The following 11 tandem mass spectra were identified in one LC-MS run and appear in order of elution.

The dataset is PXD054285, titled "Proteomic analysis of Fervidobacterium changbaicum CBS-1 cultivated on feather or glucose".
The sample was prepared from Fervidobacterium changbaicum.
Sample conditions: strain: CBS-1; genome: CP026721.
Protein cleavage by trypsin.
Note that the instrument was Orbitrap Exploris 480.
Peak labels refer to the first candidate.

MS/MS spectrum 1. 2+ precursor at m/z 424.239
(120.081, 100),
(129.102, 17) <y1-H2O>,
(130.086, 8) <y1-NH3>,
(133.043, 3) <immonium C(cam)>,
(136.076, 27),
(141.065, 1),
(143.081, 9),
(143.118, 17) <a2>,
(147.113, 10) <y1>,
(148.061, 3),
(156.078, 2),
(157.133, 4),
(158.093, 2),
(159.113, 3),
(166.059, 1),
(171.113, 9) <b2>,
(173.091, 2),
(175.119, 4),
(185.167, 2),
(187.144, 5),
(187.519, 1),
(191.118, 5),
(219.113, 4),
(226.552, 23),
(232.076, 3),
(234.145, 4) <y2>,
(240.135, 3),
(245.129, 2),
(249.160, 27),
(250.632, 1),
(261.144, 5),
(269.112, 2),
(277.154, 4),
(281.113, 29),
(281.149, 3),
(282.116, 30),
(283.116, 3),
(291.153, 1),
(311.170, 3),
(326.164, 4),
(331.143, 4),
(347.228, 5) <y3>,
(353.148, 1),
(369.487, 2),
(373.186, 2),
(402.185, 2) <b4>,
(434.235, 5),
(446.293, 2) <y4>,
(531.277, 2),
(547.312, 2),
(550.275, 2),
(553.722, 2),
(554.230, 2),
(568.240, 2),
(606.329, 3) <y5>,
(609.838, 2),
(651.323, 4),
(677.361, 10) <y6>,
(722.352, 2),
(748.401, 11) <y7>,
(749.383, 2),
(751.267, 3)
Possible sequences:
1. VAAC[Carbamidomethyl]VLSK 0.99
Theoretical neutral mass: 846.4633 Da
Explained intensity: 22%

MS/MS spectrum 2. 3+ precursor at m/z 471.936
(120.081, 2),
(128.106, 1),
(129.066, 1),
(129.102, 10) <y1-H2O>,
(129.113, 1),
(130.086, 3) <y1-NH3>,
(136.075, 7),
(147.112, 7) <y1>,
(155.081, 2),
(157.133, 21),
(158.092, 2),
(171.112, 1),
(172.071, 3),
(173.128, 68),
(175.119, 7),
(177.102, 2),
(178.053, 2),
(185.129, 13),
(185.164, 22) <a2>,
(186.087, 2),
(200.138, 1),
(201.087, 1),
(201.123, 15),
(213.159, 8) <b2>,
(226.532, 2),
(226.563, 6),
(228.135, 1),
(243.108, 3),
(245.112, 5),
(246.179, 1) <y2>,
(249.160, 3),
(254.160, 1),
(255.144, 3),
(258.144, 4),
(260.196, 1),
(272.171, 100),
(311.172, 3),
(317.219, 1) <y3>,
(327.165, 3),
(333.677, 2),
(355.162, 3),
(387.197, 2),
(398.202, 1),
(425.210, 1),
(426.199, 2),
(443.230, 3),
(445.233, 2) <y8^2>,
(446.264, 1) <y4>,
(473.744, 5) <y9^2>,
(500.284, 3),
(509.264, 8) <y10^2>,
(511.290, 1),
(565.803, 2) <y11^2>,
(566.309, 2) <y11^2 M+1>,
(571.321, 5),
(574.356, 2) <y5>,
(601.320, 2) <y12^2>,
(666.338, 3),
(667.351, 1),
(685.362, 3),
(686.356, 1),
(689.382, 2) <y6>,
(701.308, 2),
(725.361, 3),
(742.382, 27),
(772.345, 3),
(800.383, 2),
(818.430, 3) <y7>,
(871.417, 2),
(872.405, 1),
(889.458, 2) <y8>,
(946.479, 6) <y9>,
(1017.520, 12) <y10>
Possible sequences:
1. VIAIAGAEDKEAVK 0.99
Theoretical neutral mass: 1412.7875 Da
Explained intensity: 22%
Likely also present: SLGNAIDPR/2 at m/z 471.75, with 175.119 [y1]; 201.123 [b2]; 258.144 [b3]; 272.171 [y2]; 387.197 [y3]; 500.284 [y4]; 571.321 [y5]; 685.362 [y6]; 742.382 [y7]

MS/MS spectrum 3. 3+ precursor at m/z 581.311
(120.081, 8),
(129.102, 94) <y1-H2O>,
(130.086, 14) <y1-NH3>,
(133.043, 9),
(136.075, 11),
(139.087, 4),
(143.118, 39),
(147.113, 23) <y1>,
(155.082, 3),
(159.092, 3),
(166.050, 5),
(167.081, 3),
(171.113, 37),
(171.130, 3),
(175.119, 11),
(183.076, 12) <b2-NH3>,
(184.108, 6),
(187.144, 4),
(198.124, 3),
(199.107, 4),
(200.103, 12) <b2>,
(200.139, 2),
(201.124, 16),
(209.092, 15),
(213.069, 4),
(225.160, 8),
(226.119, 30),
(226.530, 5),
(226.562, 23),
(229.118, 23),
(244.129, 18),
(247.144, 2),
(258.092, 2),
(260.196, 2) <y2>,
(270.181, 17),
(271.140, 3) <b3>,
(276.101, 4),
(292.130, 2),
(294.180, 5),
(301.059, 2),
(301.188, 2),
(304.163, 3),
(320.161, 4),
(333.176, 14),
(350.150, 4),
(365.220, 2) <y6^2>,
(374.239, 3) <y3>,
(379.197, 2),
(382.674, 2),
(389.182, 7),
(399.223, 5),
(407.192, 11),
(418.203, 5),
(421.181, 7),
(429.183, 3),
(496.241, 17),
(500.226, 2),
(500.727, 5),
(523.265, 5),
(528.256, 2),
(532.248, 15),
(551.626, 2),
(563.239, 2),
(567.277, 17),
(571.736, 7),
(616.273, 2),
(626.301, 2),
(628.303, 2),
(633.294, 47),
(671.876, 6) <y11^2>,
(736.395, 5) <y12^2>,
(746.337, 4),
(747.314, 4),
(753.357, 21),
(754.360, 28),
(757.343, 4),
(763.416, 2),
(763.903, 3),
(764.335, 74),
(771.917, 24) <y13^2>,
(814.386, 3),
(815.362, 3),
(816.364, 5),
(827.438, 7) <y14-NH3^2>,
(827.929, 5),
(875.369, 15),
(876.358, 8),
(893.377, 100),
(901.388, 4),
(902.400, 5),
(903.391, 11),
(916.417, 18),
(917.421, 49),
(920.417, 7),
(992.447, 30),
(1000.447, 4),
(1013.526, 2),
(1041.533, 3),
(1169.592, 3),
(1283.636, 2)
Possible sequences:
1. AQAESERLQNIQNIK 0.90
Theoretical neutral mass: 1740.9119 Da
Explained intensity: 18%
Likely also present: GLVEMTNNER/2 at m/z 581.78, with 171.113 [b2]; 175.119 [y1]; 270.181 [b3]; 304.163 [y2]; 399.223 [b4]; 418.203 [y3]; 532.248 [y4]; 633.294 [y5]; 764.335 [y6]; 893.377 [y7]; 992.447 [y8]

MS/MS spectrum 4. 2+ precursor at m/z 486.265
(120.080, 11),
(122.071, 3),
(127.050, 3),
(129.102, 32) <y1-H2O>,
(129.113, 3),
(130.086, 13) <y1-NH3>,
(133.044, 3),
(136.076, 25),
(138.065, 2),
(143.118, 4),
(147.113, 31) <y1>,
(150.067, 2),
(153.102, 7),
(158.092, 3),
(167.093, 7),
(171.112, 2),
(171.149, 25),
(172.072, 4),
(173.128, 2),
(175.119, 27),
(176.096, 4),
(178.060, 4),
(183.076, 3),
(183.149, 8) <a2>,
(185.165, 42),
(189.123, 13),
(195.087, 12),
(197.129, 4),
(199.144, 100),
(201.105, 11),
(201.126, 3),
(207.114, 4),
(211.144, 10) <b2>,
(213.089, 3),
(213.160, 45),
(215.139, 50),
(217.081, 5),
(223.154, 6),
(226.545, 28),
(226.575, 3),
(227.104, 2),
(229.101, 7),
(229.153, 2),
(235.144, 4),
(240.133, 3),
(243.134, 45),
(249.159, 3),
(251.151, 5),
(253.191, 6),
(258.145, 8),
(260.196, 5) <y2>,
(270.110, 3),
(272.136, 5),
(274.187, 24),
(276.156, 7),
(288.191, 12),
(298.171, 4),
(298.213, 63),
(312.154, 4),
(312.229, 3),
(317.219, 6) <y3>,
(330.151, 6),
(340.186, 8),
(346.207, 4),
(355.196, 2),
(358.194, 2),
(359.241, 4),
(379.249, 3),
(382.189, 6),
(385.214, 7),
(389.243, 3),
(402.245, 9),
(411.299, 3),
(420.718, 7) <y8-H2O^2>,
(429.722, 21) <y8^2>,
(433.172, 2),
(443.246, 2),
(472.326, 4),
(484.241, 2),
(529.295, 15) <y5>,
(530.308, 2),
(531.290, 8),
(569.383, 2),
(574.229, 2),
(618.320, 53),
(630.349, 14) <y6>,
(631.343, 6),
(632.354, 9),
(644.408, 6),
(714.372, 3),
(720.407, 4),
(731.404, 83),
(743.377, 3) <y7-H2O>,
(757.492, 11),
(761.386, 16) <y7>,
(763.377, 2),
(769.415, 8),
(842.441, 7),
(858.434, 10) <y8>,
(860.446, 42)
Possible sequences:
1. IPMTPDGIK 0.90
Theoretical neutral mass: 970.5158 Da
Explained intensity: 16%

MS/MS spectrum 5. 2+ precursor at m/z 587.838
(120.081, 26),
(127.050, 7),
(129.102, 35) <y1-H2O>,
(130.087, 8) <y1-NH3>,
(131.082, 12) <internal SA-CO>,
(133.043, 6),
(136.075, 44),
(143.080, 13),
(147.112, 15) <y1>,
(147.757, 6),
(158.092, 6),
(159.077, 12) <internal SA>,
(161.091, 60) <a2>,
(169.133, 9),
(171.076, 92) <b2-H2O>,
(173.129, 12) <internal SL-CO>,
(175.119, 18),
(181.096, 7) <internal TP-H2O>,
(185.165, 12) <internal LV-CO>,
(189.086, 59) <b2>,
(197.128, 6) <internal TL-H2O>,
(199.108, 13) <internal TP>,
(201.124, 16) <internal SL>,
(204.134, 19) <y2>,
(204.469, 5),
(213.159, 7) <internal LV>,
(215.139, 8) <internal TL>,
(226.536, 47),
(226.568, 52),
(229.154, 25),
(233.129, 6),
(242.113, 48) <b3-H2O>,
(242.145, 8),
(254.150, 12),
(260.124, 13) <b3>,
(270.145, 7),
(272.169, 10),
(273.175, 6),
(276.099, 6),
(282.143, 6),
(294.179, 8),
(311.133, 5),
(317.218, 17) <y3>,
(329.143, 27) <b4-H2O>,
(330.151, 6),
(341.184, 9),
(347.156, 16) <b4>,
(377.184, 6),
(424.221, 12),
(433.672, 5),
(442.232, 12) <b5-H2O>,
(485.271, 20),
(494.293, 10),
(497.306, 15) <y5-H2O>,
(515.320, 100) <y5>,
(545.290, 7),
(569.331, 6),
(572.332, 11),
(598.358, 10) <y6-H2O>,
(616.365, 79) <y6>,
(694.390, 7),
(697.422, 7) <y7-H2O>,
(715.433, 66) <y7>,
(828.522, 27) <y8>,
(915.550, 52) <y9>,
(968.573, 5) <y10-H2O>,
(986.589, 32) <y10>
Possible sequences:
1. TSASLVTPTLGK 0.99
Theoretical neutral mass: 1173.6605 Da
Explained intensity: 68%

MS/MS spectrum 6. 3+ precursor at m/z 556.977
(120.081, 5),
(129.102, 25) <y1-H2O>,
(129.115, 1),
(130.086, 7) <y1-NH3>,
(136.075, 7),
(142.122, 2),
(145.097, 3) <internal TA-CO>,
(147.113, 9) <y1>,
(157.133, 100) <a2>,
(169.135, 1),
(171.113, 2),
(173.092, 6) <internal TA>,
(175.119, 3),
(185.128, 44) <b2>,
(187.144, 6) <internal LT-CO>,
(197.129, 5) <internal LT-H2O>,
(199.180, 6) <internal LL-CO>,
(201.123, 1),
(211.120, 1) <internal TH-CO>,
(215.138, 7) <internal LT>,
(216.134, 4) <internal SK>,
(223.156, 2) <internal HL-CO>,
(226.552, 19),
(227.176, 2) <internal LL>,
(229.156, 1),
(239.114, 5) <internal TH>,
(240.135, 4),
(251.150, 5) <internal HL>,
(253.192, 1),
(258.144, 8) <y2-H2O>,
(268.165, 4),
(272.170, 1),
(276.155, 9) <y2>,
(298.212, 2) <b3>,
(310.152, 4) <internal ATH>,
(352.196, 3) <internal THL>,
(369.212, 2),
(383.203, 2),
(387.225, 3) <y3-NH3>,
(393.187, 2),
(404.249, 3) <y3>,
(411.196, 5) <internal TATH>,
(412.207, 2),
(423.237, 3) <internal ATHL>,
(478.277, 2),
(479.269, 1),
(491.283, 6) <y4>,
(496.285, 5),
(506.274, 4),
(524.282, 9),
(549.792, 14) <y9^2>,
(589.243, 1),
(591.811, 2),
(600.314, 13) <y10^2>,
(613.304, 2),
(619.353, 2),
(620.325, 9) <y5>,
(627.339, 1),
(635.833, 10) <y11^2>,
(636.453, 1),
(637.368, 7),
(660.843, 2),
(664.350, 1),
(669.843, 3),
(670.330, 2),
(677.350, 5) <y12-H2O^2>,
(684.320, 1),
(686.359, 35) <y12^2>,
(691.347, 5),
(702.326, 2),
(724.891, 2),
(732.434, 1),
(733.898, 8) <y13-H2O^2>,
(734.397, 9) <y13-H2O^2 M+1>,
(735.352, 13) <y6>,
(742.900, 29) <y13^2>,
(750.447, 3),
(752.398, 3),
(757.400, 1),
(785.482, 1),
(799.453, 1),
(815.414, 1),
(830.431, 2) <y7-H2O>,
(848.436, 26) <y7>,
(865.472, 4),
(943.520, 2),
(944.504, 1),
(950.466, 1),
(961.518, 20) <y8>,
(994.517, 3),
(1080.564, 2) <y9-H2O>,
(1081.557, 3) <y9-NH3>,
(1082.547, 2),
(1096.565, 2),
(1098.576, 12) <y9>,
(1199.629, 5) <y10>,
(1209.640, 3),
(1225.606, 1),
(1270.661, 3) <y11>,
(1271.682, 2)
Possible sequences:
1. ALLTATHLLDESKEK 0.99
Theoretical neutral mass: 1667.9094 Da
Explained intensity: 77%

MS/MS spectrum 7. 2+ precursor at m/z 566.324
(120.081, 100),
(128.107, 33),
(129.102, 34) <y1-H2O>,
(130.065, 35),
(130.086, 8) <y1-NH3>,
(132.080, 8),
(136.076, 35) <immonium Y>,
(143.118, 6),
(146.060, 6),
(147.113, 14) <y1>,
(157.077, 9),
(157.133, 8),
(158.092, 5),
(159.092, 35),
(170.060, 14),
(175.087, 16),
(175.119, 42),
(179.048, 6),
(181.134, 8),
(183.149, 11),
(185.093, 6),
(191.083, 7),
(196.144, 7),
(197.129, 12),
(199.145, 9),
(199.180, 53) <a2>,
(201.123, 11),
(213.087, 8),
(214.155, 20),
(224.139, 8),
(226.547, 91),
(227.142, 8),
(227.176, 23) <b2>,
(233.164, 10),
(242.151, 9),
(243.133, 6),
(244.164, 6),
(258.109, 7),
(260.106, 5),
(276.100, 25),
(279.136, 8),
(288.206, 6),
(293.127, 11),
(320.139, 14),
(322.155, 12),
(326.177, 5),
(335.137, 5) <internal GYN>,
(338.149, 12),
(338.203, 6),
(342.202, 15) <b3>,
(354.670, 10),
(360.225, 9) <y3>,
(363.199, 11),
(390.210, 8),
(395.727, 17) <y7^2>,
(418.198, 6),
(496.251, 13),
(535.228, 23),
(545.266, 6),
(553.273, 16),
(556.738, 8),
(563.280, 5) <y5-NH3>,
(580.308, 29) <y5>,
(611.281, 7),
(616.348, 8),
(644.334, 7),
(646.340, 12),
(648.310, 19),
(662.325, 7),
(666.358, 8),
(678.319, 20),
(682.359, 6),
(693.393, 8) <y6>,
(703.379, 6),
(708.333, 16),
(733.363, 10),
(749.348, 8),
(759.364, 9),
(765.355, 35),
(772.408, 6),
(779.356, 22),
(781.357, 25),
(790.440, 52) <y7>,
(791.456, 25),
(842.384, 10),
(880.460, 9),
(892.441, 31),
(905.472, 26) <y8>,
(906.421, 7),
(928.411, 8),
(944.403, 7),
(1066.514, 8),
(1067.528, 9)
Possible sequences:
1. ILDPLGYNVK 0.99
Theoretical neutral mass: 1130.6336 Da
Explained intensity: 23%
Likely also present: QILMIGGMDR/2 at m/z 567.29, with 175.119 [y1]; 242.151 [b2]; 535.228 [y5]; 648.310 [y6]; 779.356 [y7]; 892.441 [y8]

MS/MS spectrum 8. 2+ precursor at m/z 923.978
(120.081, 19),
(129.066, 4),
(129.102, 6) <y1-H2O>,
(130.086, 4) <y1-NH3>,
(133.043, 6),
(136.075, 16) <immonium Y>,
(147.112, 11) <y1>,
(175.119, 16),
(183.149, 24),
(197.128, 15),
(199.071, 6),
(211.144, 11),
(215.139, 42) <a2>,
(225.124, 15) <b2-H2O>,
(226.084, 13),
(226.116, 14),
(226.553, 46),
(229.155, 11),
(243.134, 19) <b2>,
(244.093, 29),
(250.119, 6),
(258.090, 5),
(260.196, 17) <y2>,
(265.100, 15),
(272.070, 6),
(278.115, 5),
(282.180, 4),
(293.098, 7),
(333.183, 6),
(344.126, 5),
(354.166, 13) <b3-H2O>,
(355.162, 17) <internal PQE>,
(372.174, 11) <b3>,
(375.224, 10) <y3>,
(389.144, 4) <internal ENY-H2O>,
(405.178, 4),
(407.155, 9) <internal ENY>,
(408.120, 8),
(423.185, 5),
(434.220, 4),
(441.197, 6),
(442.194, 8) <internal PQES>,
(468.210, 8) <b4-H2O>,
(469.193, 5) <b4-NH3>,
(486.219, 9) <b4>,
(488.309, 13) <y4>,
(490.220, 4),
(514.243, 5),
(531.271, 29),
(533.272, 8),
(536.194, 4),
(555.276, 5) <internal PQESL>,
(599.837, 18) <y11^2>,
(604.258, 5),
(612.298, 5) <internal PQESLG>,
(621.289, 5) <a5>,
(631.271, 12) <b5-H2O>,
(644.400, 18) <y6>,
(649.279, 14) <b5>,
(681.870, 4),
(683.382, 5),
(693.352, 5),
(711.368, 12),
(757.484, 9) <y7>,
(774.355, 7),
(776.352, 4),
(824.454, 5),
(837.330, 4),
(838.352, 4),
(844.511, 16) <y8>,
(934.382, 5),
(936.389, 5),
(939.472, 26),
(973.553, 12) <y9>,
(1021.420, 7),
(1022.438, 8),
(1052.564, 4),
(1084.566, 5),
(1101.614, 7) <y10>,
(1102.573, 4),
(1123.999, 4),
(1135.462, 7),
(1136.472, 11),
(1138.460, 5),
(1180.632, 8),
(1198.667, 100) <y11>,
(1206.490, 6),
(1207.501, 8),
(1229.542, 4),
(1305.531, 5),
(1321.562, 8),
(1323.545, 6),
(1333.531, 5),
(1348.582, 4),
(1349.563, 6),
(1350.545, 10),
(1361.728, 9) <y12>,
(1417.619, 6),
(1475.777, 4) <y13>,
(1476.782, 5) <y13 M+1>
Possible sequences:
1. EIENYPQESLGVIDIK 0.99
Theoretical neutral mass: 1845.9360 Da
Explained intensity: 45%

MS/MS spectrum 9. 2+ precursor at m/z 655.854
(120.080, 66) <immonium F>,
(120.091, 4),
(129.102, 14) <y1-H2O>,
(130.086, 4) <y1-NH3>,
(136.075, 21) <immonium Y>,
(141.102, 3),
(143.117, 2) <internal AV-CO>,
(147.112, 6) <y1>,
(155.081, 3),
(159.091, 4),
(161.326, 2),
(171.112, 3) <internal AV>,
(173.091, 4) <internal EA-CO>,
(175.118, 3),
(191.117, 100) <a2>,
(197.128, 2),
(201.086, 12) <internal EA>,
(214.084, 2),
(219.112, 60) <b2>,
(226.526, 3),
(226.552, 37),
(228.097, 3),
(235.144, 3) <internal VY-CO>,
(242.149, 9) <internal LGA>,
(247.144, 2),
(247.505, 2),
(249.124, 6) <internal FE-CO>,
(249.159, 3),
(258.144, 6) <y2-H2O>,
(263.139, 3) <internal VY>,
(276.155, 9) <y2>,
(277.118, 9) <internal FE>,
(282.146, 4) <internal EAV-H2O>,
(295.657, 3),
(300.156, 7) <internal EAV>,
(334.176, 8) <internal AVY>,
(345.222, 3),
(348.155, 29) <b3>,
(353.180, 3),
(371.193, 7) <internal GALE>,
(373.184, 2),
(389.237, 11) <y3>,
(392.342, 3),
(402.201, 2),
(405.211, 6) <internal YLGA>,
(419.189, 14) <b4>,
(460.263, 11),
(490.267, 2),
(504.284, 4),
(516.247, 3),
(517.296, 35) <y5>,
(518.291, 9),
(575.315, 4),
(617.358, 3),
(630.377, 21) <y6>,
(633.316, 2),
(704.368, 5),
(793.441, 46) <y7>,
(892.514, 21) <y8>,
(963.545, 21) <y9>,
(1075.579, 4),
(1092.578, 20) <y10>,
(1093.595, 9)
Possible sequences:
1. AFEAVYLGALEK 0.99
Theoretical neutral mass: 1309.6918 Da
Explained intensity: 80%

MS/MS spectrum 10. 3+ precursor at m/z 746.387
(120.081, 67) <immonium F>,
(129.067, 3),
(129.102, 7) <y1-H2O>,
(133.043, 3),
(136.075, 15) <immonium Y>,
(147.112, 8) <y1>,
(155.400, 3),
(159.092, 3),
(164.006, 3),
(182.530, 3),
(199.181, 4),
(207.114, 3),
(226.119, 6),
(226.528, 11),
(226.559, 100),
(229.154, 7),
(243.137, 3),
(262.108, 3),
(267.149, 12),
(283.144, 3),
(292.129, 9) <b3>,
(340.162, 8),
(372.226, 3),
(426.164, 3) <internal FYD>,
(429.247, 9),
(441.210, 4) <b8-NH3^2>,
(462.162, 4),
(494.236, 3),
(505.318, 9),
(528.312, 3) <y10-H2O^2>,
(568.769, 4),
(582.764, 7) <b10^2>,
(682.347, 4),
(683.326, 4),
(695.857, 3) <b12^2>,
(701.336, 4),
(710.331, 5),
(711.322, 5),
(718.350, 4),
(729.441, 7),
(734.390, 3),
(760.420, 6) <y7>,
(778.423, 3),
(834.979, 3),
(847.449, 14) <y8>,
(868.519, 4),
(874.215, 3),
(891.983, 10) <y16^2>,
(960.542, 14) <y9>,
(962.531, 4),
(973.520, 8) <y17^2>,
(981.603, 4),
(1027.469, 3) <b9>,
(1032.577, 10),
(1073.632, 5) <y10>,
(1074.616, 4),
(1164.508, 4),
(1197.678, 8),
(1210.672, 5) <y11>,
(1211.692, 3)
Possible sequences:
1. SGFYDLSKEHIISSVENALK 0.90
Theoretical neutral mass: 2236.1376 Da
Explained intensity: 39%
Likely also present: FFSEIQVLVGPQK/2 at m/z 746.41, with 372.226 [y3]; 429.247 [y4]; 868.519 [y8]; 981.603 [y9]; 1197.678 [y11]

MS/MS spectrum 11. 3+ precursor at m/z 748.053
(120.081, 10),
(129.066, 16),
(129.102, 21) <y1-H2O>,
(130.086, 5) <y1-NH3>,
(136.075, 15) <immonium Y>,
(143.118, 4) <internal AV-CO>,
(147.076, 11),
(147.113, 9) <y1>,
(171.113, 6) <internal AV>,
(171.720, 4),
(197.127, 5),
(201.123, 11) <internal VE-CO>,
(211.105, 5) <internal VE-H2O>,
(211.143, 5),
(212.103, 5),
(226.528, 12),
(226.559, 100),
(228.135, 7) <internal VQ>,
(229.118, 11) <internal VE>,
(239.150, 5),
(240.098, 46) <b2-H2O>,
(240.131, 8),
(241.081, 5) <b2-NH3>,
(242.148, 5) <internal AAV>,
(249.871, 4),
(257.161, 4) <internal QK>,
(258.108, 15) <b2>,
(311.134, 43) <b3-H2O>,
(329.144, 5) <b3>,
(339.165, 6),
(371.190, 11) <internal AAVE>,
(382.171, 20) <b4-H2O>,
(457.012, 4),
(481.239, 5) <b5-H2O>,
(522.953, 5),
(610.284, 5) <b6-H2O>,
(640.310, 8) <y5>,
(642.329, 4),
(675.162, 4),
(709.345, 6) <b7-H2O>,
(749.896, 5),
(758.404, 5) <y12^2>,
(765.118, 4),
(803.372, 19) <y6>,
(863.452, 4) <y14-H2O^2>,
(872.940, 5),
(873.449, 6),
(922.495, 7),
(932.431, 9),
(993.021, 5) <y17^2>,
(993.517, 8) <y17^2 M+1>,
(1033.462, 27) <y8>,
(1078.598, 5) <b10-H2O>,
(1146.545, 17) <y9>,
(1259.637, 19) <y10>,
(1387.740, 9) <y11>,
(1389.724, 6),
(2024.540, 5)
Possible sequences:
1. EQAAVEVQKLLTEYGC[Carbamidomethyl]YIK 0.99
Theoretical neutral mass: 2241.1351 Da
Explained intensity: 60%